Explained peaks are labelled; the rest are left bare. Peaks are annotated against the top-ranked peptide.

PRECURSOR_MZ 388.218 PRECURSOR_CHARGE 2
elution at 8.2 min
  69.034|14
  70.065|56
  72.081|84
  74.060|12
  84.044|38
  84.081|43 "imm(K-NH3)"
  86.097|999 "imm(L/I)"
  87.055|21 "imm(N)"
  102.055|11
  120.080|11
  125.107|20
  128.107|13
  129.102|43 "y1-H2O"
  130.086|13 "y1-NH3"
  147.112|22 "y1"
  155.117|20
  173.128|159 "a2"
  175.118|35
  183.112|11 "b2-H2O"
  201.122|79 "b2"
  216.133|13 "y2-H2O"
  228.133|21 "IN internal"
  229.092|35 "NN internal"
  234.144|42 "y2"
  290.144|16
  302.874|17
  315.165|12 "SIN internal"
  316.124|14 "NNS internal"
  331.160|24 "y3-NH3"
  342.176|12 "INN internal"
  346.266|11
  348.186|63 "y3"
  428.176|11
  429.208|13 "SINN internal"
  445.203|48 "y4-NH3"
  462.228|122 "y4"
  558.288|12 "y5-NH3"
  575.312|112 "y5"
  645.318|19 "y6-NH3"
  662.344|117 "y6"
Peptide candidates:
1. LSINNSK: firm, 99%
Modifications: none
Molecular formula: C32H58N10O12
Calculated monoisotopic mass: 774.4236 Da
Matched intensity: 85%
Measured neutral mass: 774.421 Da

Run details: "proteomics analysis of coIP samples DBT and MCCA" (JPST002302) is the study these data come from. Species sampled: Mus musculus. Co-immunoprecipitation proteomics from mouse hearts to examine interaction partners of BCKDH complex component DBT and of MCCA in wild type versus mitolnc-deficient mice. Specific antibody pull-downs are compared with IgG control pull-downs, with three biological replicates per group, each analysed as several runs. Recorded for this sample: genotype: wild type; treatment: anti-DBT antibody pull-down. Protease for the digest: trypsin. Mass spectrometer Q Exactive, fragmentation HCD.